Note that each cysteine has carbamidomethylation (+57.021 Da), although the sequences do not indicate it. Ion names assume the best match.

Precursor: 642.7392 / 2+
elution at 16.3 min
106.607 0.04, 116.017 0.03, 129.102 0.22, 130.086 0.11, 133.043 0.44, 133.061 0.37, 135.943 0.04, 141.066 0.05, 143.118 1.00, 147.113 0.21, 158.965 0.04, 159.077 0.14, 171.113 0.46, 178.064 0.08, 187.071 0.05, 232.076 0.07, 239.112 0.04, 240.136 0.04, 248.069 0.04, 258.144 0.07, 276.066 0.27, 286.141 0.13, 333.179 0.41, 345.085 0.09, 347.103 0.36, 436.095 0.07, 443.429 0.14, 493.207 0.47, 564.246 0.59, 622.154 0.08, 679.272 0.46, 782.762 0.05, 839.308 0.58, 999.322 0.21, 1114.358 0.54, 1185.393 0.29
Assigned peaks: 143.118 is a2 | 564.246 is y5 | 839.308 is y7 | 1114.358 is y9 | 493.207 is y4 | 679.272 is y6 | 171.113 is b2 | 133.043 is imm C(cam) | 333.179 is y3 | 347.103 is int(ADC) | 1185.393 is y10 | 276.066 is int(DC) | 129.102 is y1-18 | 147.113 is y1 | 999.322 is y8 | 159.077 is int(AD-28) | 286.141 is b3 | 130.086 is y1-17 | 436.095 is int(DCC) | 258.144 is a3 | 232.076 is int(AC) | 187.071 is int(AD) | 248.069 is int(DC-28)
Best match: VADCCDACGEK (prob. 0.99)
Modifications: only the fixed ones
Calculated monoisotopic mass: 1283.4581 Da
Cleavages seen: 9 of 10
Protein: Adenylate kinase (adk, A0A0B7GTS1)
Observed mass: 1283.464 Da

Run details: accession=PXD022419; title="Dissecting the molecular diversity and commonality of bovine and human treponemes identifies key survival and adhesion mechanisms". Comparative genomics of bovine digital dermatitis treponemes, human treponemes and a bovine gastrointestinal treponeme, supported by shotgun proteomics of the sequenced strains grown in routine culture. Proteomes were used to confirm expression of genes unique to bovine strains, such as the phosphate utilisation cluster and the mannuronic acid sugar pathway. Sample conditions: material: cell pellet. Digestion protease: trypsin. Spectrometer: Q Exactive.